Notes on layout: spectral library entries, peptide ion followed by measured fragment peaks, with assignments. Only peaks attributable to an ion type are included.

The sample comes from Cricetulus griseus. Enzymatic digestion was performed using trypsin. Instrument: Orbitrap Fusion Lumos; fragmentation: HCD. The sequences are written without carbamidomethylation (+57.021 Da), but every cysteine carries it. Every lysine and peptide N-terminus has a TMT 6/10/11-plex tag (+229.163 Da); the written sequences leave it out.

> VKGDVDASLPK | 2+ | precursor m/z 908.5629
230.170 87 = tag ion
301.244 9 = a_1+
329.239 10 = b_1+
376.276 17 = y_1+
473.328 100 = y_2+
536.825 7 = b_6++
586.414 7 = y_3+
686.497 9 = b_2+
744.481 15 = y_5+
858.545 23 = b_4+
957.616 5 = b_5+
1072.641 33 = b_6+
1073.644 37 = b_6+ isotope
1143.677 7 = b_7+
1202.716 6 = a_8+
1230.710 16 = b_8+
1343.793 8 = b_9+
ID confidence: 0.99